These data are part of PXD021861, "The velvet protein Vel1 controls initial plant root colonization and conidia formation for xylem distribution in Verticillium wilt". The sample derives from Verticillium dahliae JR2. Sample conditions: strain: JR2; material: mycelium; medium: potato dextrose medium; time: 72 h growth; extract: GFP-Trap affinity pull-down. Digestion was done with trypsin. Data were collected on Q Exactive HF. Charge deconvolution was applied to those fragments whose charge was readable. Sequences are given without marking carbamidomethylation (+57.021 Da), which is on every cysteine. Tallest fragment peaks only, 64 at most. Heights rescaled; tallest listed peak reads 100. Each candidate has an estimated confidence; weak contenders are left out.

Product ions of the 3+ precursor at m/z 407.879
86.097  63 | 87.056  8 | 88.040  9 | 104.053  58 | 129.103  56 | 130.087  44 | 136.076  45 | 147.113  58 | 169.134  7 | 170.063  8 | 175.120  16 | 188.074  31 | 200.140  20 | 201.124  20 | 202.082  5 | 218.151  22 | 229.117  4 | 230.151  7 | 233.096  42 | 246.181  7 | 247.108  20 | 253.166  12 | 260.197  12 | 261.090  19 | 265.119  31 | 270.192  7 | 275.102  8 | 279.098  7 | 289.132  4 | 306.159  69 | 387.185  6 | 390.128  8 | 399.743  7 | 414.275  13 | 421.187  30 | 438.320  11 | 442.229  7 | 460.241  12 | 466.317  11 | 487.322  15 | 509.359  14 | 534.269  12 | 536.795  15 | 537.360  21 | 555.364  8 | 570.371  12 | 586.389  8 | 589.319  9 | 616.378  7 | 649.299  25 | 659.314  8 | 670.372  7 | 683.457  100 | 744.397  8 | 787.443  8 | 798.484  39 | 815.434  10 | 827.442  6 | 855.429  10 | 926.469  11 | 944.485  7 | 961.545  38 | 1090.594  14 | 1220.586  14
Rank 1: MEYDIRPVAK (prob. 90%)
Mods: none
Molecular formula: C54H88N14O16S
Intensity explained: 58%
Bonds covered: 8 of 9
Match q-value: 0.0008
Taxon: Verticillium dahliae
Observed mass: 1220.615 Da
Order not shown by the fragments: P7-V8
Annotated peaks:
86.097  63 (imm L/I) | 87.056  8 (?) | 88.040  9 (imm D) | 104.053  58 (imm M) | 129.103  56 (y1-H2O+) | 130.087  44 (y1-NH3+) | 136.076  45 (imm Y) | 147.113  58 (y1+) | 169.134  7 (?) | 170.063  8 (?) | 175.120  16 (?) | 188.074  31 (?) | 200.140  20 (y2-H2O+) | 201.124  20 (y2-NH3+) | 202.082  5 (?) | 218.151  22 (y2+) | 229.117  4 (internal-DI) | 230.151  7 (?) | 233.096  42 (a2+) | 246.181  7 (?) | 247.108  20 (?) | 253.166  12 (?) | 260.197  12 (?) | 261.090  19 (b2+) | 265.119  31 (?) | 270.192  7 (internal-IR) | 275.102  8 (?) | 279.098  7 (internal-YD) | 289.132  4 (?) | 306.159  69 (?) | 387.185  6 (?) | 390.128  8 (?) | 399.743  7 (y7++) | 414.275  13 (y4+) | 421.187  30 (?) | 438.320  11 (?) | 442.229  7 (?) | 460.241  12 (?) | 466.317  11 (internal-IRPV) | 487.322  15 (?) | 509.359  14 (?) | 534.269  12 (?) | 536.795  15 (y9-H2O++) | 537.360  21 (?) | 555.364  8 (?) | 570.371  12 (y5+) | 586.389  8 (?) | 589.319  9 (?) | 616.378  7 (?) | 649.299  25 (?) | 659.314  8 (?) | 670.372  7 (?) | 683.457  100 (y6+) | 744.397  8 (?) | 787.443  8 (?) | 798.484  39 (y7+) | 815.434  10 (?) | 827.442  6 (?) | 855.429  10 (?) | 926.469  11 (?) | 944.485  7 (?) | 961.545  38 (y8+) | 1090.594  14 (y9+) | 1220.586  14 (?)